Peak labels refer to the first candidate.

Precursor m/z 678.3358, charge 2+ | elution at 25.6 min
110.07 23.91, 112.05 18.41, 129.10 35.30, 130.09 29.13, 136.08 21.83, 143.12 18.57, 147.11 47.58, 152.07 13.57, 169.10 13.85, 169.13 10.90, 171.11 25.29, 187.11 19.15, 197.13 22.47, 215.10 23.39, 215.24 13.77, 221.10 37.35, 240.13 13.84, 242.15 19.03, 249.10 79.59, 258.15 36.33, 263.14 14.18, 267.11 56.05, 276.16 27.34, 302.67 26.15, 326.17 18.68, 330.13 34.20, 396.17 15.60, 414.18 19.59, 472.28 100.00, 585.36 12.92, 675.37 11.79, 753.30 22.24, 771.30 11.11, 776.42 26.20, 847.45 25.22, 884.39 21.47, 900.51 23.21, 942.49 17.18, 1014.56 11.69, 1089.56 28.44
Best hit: unknown
Observed mass: 1354.657 Da

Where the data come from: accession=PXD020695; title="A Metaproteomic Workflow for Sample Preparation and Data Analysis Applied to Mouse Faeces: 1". Sample details: organism: mouse gut metagenome; material: faeces. The proteins had been digested by trypsin. Data were collected with HCD fragmentation on Q Exactive HF.